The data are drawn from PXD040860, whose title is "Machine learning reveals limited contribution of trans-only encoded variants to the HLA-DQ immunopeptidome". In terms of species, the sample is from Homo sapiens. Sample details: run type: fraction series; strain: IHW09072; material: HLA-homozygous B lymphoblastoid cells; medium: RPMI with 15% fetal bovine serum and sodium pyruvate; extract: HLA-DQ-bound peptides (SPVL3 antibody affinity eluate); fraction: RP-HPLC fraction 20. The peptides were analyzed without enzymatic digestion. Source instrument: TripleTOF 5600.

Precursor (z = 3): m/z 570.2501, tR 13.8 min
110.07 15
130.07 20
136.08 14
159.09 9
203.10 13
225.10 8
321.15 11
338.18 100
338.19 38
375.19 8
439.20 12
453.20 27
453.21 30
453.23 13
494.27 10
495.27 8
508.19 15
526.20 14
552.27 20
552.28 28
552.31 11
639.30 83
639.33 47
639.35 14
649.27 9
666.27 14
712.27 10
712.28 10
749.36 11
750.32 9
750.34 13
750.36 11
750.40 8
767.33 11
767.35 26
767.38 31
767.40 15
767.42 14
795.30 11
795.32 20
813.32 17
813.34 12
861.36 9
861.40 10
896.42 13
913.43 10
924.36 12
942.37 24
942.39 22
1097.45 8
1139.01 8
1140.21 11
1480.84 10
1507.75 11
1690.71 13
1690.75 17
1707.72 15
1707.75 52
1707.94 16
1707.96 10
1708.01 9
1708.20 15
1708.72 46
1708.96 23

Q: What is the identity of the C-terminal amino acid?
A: Arginine, written R.

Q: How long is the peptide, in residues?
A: Length: 13 residues.

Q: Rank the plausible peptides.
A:
1. WDHSWTEQSVDYR 99%

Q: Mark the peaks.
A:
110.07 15 imm. H
130.07 20 none
136.08 14 imm. Y
159.09 9 imm. W
203.10 13 none
225.10 8 none
321.15 11 y2-17
338.18 100 y2
338.19 38 none
375.19 8 y6-18(2+)
439.20 12 none
453.20 27 y3
453.21 30 none
453.23 13 none
494.27 10 none
495.27 8 none
508.19 15 b4-18
526.20 14 b4
552.27 20 y4
552.28 28 none
552.31 11 none
639.30 83 y5
639.33 47 none
639.35 14 none
649.27 9 none
666.27 14 none
712.27 10 none
712.28 10 b5
749.36 11 y6-18
750.32 9 none
750.34 13 y6-17
750.36 11 none
750.40 8 none
767.33 11 none
767.35 26 none
767.38 31 y6
767.40 15 none
767.42 14 none
795.30 11 none
795.32 20 b6-18
813.32 17 b6
813.34 12 none
861.36 9 none
861.40 10 none
896.42 13 y7
913.43 10 none
924.36 12 b7-18
942.37 24 b7
942.39 22 none
1097.45 8 none
1139.01 8 none
1140.21 11 none
1480.84 10 none
1507.75 11 none
1690.71 13 none
1690.75 17 none
1707.72 15 none
1707.75 52 none
1707.94 16 none
1707.96 10 none
1708.01 9 none
1708.20 15 none
1708.72 46 precursor
1708.96 23 none